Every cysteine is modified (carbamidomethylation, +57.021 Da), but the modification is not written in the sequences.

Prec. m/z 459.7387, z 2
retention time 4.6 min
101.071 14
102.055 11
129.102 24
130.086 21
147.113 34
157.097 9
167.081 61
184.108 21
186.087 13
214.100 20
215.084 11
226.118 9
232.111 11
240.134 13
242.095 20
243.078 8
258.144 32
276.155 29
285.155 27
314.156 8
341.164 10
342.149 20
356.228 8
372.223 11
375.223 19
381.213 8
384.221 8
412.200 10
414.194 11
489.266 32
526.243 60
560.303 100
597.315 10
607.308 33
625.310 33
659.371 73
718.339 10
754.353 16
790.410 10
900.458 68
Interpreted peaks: {"147.113": "y1", "276.155": "y2", "375.223": "y3", "489.266": "y4", "560.303": "y5", "659.371": "y6", "790.410": "y7", "129.102": "y1-H2O", "130.086": "y1-NH3", "258.144": "y2-H2O", "242.095": "b2-H2O", "243.078": "b2-NH3", "341.164": "b3-H2O", "342.149": "b3-NH3", "412.200": "b4-H2O", "526.243": "b5-H2O", "625.310": "b6-H2O", "754.353": "b7-H2O", "101.071": "a1", "232.111": "a2", "186.087": "int(AN)", "285.155": "int(VAN)", "384.221": "int(VANV)", "102.055": "imm(E)"}
What it could be:
1. QMVANVEK (confidence 0.99)
Mods: none; Calculated monoisotopic mass: 917.4641 Da; Precursor error: -1.3 ppm; Precursor neutral mass: 917.463 Da

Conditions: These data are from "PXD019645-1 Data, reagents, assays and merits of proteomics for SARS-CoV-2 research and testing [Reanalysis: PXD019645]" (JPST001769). Proteins were cut into peptides with trypsin. The peptides were measured on Orbitrap Fusion Lumos.